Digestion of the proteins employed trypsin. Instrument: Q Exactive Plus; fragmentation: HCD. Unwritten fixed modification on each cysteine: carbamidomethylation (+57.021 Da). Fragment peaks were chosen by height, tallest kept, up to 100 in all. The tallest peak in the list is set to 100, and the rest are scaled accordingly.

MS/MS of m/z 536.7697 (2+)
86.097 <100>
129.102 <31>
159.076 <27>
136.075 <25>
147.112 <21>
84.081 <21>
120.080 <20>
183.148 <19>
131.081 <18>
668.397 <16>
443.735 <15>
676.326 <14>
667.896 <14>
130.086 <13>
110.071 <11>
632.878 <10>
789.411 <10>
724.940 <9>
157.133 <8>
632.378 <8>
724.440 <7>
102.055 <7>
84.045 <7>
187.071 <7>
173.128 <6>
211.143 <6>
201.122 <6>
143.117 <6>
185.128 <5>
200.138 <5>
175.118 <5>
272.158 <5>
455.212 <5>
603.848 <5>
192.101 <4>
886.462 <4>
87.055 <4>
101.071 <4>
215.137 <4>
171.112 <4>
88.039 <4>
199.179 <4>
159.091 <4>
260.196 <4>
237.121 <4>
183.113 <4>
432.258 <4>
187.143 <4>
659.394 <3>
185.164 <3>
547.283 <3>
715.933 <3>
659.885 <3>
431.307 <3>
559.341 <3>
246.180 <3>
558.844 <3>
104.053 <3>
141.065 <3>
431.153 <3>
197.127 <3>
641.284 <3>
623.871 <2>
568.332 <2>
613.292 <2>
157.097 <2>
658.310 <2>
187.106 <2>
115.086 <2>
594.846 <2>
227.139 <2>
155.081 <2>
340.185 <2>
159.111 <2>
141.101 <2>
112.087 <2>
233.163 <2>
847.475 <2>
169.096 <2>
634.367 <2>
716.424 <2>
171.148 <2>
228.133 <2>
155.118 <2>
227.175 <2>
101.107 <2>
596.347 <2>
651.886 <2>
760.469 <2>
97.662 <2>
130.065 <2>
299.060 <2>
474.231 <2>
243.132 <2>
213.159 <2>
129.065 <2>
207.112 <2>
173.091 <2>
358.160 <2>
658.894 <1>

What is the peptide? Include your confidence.
DAPIQ(deam)DWVK (0.99)

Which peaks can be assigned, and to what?
84.081 immonium K-NH3; 86.097 immonium L/I; 88.039 a1; 101.107 immonium K; 129.102 y1-H2O; 130.086 y1-NH3; 147.112 y1; 159.076 a2; 159.091 immonium W; 187.071 b2; 246.180 y2; 340.185 PIQ(deam) internal; 358.160 IQ(deam)D internal; 431.153 Q(deam)DW internal; 432.258 y3; 443.735 y7²⁺; 455.212 PIQ(deam)D internal; 547.283 y4; 658.310 y5-H2O; 676.326 y5; 789.411 y6; 886.462 y7

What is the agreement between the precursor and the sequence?
The m/z calculates to 536.7691, so the error is +1.1 ppm.

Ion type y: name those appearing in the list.
y1, y2, y3, y4, y5, y6 and y7.

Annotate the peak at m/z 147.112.
Peak at m/z 147.112, assigned y1: the last residue (K), charge 1+.